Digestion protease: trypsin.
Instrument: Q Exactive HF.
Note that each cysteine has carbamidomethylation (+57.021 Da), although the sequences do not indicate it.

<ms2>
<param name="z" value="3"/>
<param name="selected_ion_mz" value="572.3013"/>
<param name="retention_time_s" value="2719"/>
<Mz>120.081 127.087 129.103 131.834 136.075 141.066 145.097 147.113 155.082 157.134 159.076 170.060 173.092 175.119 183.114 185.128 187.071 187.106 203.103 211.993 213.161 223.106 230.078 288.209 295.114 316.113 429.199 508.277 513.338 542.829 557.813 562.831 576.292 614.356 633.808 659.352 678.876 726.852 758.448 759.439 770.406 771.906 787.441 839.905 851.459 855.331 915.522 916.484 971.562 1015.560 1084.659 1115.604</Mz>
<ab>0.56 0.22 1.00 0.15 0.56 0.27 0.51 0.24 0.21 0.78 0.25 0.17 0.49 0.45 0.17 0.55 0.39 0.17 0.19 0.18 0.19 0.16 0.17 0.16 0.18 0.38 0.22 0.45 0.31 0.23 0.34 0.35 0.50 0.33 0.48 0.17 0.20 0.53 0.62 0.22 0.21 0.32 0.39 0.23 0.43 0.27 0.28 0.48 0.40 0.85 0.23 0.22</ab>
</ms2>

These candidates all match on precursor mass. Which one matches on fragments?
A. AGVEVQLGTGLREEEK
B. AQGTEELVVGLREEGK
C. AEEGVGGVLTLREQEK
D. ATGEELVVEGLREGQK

Best fit: D
Matches (b and y ions) = 2 for A, 1 for B, 1 for C and 10 for D.

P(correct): 99%
Fragment matches:
129.103,y1-H2O
145.097,a2
147.113,y1
155.082,b2-H2O
173.092,b2
316.113,GEE internal
429.199,GEEL internal
508.277,y9²⁺
557.813,y10²⁺
614.356,y11²⁺
678.876,y12²⁺
771.906,y14²⁺
787.441,y7
916.484,y8
1015.560,y9